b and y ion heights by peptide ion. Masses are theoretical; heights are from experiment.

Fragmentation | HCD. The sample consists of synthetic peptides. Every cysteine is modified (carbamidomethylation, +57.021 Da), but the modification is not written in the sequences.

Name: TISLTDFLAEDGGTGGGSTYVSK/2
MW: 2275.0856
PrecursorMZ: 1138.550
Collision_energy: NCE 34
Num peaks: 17
147.1128 41 y1
215.1390 83 b2
234.1448 100 y2
302.1711 97 b3
333.2133 40 y3
496.2766 45 y4
597.3243 30 y5
684.3563 18 y6
741.3777 23 y7
798.3992 37 y8
855.4207 40 y9
1013.4898 24 y11
1070.5112 83 y12
1185.5382 41 y13
1314.5808 36 y14
1385.6179 50 y15
1498.7020 23 y16

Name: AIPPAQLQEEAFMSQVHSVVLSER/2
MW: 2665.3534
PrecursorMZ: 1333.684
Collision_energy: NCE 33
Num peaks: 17
175.1190 13 y1
185.1284 4 b2
391.1936 9 y3
504.2776 10 y4
603.3461 14 y5
789.4465 12 y7
926.5054 19 y8
1025.5739 10 y9
1153.6324 8 y10
1193.0970 7 y21++
1240.6644 13 y11
1241.6234 100 y22++
1371.7050 14 y12
1518.7733 12 y13
1589.8104 10 y14
1718.8530 13 y15
1847.8956 8 y16

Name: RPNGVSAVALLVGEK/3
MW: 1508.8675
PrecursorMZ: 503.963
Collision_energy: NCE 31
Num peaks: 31
147.1128 40 y1
254.1611 3 b2
262.6506 3 b5++
276.1554 14 y2
306.1666 11 b6++
329.7103 2 y6++
333.1768 60 y3
341.6852 15 b7++
368.2041 5 b3
391.2194 10 b8++
414.7631 4 y8++
425.2256 29 b4
426.7379 12 b9++
432.2453 51 y4
483.2800 7 b10++
524.2939 22 b5
539.8220 2 b11++
545.3293 62 y5
611.3260 24 b6
617.8669 1 b13++
658.4134 52 y6
677.3904 2 y14++
682.3631 100 b7
729.4505 82 y7
781.4315 38 b8
828.5189 20 y8
852.4686 32 b9
899.5560 3 y9
965.5527 11 b10
986.5881 5 y10
1078.6367 1 b11